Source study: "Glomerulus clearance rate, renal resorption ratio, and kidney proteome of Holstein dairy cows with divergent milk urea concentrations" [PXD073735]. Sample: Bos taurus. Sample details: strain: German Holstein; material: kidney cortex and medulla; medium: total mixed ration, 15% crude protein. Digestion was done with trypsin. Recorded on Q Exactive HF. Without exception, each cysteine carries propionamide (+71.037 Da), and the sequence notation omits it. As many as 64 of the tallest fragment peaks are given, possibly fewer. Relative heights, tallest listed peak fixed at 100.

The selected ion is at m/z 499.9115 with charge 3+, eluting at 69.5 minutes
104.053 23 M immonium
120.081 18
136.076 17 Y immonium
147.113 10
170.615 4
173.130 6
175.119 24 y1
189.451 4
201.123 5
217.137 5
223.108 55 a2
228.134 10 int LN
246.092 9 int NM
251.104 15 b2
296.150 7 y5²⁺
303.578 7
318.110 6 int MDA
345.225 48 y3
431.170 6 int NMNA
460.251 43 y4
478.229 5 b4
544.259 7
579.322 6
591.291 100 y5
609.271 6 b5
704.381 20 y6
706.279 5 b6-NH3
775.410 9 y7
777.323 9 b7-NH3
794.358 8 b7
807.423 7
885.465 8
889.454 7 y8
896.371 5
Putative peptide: SYLNMNAIMDAVR
Probability: 99%
Could also be: n/a
Chemical formula: C63H104N18O20S2; Monoisotopic mass: 1496.7116 Da; Precursor mass error: +0.7 ppm; Cleavages seen: 9 of 12; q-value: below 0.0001; Source protein: Propionyl-CoA carboxylase alpha chain, mitochondrial (PCCA, A0A3Q1LYL5); Species: Bos taurus; Neutral mass: 1496.713 Da; Stretches of unproven order: S1-Y2, L3-N4, A11-V12